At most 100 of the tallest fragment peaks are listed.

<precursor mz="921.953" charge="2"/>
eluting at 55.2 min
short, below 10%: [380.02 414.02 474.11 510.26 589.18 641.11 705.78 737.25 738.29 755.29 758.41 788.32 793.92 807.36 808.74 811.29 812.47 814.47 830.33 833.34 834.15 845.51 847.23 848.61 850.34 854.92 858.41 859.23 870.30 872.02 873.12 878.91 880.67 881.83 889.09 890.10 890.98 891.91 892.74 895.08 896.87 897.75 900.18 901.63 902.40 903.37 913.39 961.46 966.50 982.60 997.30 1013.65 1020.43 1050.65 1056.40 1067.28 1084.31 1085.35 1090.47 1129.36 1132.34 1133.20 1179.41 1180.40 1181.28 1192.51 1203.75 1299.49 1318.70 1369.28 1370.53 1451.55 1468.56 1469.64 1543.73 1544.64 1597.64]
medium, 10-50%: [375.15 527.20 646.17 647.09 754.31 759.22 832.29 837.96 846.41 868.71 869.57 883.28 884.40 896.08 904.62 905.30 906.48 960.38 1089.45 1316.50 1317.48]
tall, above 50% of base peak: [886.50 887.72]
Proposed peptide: (cam)-NQNINLENSLGDVEAR
How sure: 70%
What each peak is:
- 375.15: y3
- 414.02: b3
- 474.11: y4
- 510.26: b4-NH3
- 527.20: b4
- 589.18: y5
- 641.11: b5
- 646.17: y6
- 647.09: y6 M+1
- 737.25: b6-NH3
- 738.29: b6-NH3 M+1
- 754.31: b6
- 755.29: b6 M+1
- 759.22: y7
- 846.41: y8
- 847.23: y8 M+1
- 883.28: b7
- 960.38: y9
- 961.46: y9 M+1
- 997.30: b8
- 1084.31: b9
- 1085.35: b9 M+1
- 1089.45: y10
- 1090.47: y10 M+1
- 1179.41: b10-H2O
- 1180.40: b10-NH3
- 1181.28: b10-NH3 M+1
- 1299.49: y12-NH3
- 1316.50: y12
- 1317.48: y12 M+1
- 1451.55: b13-NH3
- 1468.56: b13
- 1469.64: b13 M+1
- 1543.73: y14
- 1597.64: b14

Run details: Conditions of this sample: material: liver. Peptides were produced with trypsin as the protease. The experiment used CID for fragmentation. Fragment m/z values are accurate only to about 0.5.